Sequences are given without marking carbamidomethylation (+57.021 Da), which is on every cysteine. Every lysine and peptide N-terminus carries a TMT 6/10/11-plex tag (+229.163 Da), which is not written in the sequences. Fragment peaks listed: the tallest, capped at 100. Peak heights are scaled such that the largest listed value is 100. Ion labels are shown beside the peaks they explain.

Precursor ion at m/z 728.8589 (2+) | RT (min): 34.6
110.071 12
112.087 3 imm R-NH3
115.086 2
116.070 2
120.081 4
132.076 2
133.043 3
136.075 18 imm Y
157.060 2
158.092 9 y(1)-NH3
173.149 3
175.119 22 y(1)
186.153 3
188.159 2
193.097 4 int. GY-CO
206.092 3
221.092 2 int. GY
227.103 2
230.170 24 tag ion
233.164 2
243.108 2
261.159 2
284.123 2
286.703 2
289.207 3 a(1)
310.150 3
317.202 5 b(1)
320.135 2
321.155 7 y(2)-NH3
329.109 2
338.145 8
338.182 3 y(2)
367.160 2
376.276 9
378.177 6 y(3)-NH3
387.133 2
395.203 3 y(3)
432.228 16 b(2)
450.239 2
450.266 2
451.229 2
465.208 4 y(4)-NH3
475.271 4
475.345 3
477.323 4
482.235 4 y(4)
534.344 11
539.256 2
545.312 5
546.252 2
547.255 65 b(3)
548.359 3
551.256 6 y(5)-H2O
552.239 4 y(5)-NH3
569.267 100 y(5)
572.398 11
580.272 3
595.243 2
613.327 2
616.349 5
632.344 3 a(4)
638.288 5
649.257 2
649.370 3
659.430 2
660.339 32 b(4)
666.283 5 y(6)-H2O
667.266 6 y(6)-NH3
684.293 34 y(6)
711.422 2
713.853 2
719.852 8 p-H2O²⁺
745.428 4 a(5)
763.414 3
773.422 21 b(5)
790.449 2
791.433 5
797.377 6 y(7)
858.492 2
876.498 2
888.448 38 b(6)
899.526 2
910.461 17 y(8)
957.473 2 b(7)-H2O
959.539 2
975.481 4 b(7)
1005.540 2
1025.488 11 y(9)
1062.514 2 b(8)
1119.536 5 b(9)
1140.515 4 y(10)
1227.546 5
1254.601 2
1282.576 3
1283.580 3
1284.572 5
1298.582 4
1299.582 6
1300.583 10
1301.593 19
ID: SDDIIN[Deamidated]SSGYR (confident, 99%)
Mods: deamidation on N6
Chemical formula: C58[13C]4H98N15[15N]O24
Calculated mass: 1455.7044 Da
Mass error: -0.8 ppm
Share of listed intensity explained: 69%
Bond coverage: 10 of 10
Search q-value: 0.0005
Protein's organism: Mus musculus
Order not shown by the fragments: none

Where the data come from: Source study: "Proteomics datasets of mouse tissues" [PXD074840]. Source organism: Mus musculus. Sample details: strain: C57BL/6N; sex: male and female mixed in TMT set. Protease: trypsin. Recorded with HCD fragmentation (instrument: Orbitrap Exploris 240).